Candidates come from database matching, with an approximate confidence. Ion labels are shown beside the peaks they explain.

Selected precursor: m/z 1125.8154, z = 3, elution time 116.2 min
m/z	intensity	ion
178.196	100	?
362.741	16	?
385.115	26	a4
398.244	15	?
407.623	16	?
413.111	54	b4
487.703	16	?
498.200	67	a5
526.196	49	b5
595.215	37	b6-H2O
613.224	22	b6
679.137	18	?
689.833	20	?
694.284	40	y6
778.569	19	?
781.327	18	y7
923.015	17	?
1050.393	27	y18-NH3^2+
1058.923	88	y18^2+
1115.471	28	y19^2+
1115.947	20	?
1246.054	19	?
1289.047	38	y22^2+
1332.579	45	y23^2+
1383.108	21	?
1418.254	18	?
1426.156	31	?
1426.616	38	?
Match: C(+39.99)DGPLSVSSFILPHRPDNEESC(+57.02)NSSEDESK
Reliability: 35%
Measured neutral mass: 3374.424 Da

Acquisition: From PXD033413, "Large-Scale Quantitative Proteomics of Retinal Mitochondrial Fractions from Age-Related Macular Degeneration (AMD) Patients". Sampled organism(s): Homo sapiens. Sample details: material: retinal pigment epithelium, organelle-enriched fraction; clinical group: early AMD (Minnesota Grading System stage 2). The peptides result from digestion with trypsin. Spectrometer: Orbitrap Fusion Lumos.